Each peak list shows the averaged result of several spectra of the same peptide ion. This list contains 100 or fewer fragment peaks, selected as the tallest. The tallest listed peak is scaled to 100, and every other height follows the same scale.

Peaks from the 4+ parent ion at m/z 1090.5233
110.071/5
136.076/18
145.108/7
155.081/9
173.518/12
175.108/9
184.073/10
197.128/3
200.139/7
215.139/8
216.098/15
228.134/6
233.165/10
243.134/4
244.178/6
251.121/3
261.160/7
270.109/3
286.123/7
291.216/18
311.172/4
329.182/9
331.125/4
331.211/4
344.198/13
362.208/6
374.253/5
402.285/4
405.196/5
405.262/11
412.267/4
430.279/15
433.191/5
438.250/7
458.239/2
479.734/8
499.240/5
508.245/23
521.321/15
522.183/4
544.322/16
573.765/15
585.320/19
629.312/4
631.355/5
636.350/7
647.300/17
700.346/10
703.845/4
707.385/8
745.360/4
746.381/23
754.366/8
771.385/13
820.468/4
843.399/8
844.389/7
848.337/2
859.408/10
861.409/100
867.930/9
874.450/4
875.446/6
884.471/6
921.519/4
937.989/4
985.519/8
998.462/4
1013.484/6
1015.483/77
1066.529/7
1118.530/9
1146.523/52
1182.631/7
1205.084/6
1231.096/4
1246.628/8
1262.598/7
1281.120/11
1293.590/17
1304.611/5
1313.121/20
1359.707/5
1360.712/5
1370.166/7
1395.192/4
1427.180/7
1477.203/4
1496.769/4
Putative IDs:
1) [iTRAQ4plex]-VSVNSDDPGMFLTNITDNYEELYTHLNFTLADFM[Oxidation]K[iTRAQ4plex] (near certain)
Modifications: an iTRAQ 4-plex tag on the N-terminus, oxidation on M34 and an iTRAQ 4-plex tag on K35; Molecular formula: C189[13C]6H292N44[15N]2O63S2; Share of listed intensity explained: 78%; Bonds covered: 25 of 34; Order not shown by the fragments: P8-G9, T13-I15, N18-Y19, E20-T24, N27-F28
Interpreted peaks: 110.07 (immonium H) | 136.08 (immonium Y) | 145.11 (tag ion) | 155.08 (internal-PG) | 197.13 (internal-LT-H2O) | 200.14 (internal-NI-CO) | 215.14 (internal-LT) | 216.10 (internal-TN) | 228.13 (internal-NI) | 233.17 (internal-FL-CO) | 243.13 (internal-EL) | 244.18 (b1) | 261.16 (internal-FL) | 270.11 (internal-DPG) | 286.12 (internal-PGM) | 291.22 (y1) | 311.17 (internal-LTN-H2O) | 329.18 (internal-LTN) | 331.13 (internal-TDN) | 331.21 (b2) | 344.20 (internal-FLT-H2O) | 362.21 (internal-FLT) | 374.25 (y2-CH4SO) | 402.29 (a3) | 412.27 (b3-H2O) | 430.28 (b3) | 433.19 (internal-PGMF) | 438.25 (y2) | 521.32 (y3-CH4SO) | 522.18 (internal-DNYE) | 544.32 (b4) | 585.32 (y3) | 631.36 (b5) | 636.35 (y4-CH4SO) | 700.35 (y4) | 707.39 (y5-CH4SO) | 746.38 (b6) | 771.39 (y5) | 820.47 (y6-CH4SO) | 843.40 (b7-H2O) | 844.39 (b7-NH3) | 861.41 (b7) | 884.47 (y6) | 921.52 (y7-CH4SO) | 985.52 (y7) | 998.46 (b9-NH3) | 1015.48 (b9) | 1066.53 (y16 2+) | 1118.53 (a10) | 1146.52 (b10) | 1182.63 (y9-CH4SO) | 1205.08 (y18 2+) | 1246.63 (y9) | 1262.60 (y19 2+) | 1281.12 (y20-CH4SO 2+) | 1293.59 (b11) | 1304.61 (y20-NH3 2+) | 1313.12 (y20 2+) | 1359.71 (y10) | 1360.71 (y10 13C) | 1477.20 (y23 2+) | 1496.77 (y11)

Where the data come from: Source organism: Plasmodium falciparum. The fragments were produced by HCD.